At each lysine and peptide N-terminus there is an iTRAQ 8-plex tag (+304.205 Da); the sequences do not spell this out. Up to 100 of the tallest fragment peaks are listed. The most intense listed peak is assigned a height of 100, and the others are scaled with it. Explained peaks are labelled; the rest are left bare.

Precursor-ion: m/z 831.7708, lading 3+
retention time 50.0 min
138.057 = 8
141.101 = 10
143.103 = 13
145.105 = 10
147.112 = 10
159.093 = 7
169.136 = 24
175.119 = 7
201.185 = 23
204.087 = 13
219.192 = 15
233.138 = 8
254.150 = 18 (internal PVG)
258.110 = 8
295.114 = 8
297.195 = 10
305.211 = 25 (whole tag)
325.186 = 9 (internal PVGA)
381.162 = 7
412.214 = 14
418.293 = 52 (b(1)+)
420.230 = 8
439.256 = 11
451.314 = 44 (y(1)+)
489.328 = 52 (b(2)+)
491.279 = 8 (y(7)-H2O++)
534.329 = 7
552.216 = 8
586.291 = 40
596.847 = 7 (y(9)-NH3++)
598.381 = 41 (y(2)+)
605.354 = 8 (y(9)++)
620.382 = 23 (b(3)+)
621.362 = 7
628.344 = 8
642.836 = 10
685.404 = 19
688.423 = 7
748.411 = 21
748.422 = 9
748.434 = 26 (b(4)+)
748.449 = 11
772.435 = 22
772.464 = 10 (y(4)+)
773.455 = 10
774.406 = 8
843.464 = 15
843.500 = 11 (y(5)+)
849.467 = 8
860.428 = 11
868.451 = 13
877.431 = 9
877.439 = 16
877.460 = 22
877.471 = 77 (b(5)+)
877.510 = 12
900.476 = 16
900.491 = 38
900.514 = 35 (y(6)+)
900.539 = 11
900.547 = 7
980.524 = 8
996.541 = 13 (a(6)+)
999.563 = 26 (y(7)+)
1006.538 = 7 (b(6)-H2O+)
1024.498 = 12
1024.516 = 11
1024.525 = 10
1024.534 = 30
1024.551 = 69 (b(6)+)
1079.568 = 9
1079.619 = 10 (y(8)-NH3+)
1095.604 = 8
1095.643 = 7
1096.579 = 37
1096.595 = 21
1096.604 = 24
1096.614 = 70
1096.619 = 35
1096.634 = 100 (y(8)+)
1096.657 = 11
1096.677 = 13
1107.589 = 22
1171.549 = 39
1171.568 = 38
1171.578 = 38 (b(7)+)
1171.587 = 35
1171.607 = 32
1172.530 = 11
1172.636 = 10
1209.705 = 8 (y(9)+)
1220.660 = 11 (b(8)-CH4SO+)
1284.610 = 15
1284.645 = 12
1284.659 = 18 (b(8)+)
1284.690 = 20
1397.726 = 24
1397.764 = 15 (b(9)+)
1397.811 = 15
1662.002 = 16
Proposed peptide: LAMQEFM[Oxidation]ILPVGASSFK
Chance of being right: 0.99
Close rivals: none
PTMs: oxidation on M7
Molecular formula: C100[13C]14H185N25[15N]2O30S2
Precursor mass error: -29.1 ppm
Share of listed intensity explained: 39%
Backbone bonds with an ion: 15 of 16
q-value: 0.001

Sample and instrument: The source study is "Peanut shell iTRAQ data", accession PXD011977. Sample species: Arachis hypogaea. Sample conditions: run type: fraction series; material: shell; extract: high-pH reversed-phase peptide fraction; itraq channels: mixed treatment conditions. For digestion, trypsin was used. Spectra were acquired on TripleTOF 5600.